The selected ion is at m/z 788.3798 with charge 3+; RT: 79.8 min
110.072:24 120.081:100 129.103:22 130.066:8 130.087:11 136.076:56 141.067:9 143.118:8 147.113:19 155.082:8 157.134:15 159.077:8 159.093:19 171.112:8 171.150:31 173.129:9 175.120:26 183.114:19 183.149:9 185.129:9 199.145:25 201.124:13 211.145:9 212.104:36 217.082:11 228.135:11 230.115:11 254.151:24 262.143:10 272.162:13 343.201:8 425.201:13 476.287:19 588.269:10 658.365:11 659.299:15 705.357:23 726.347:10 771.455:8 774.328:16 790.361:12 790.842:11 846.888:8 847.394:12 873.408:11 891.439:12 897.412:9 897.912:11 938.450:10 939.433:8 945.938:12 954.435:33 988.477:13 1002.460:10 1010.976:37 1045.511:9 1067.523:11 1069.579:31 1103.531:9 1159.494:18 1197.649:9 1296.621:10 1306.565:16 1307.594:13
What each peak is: 120.081 (immonium F); 136.076 (immonium Y); 1010.976 (y18^2); 212.104 (b3-18); 954.435 (y17^2); 175.120 (y1); 705.357 (y7); 159.093 (immonium W); 183.114 (internal IS-18); 476.287 (y4); 157.134 (internal AI-28); 201.124 (internal IS); 891.439 (y8); 847.394 (y15^2 iso1); 897.912 (y16^2 iso1); 230.115 (b3); 1067.523 (y19^2); 228.135 (internal LN); 1002.460 (y18-17^2); 897.412 (y16^2); 1045.511 (y10); 185.129 (internal AI); 173.129 (internal IS-28); 141.067 (b2-18); 846.888 (y15^2); 155.082 (internal GP); 159.077 (b2); 343.201 (b4)
Proposed peptide: GTAILNTIFDSYGPWGGDISTR + a sodium ion in place of a proton (+21.982 Da) (site open)
Conf.: 0.90

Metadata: The peptides come from proteins digested with trypsin. Fragmentation = HCD.